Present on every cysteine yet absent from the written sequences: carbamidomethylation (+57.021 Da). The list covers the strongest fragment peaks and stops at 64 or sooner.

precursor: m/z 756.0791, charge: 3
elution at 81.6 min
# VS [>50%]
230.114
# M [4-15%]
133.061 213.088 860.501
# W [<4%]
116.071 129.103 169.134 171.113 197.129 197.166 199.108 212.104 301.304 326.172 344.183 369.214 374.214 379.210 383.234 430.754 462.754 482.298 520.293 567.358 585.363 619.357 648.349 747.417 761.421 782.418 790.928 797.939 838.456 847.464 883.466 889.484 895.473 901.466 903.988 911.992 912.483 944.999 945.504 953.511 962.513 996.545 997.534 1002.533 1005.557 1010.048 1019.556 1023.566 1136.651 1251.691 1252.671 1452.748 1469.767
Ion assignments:
838.456: y13 2+
945.504: y15 2+ +IT
230.114: b2 +QT
1010.048: y16-H2O 2+
212.104: b2-H2O
213.088: b2-NH3
Putative peptide: QTFITWTQKNRLVQAFER, uncertain, 60%
Measured neutral mass: 2265.215 Da

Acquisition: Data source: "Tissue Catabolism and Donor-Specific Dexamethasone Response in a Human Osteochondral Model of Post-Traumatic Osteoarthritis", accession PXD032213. Organism: Homo sapiens. The proteins underwent trypsin digestion. Fragment spectra were generated by HCD and measured on Q Exactive HF-X.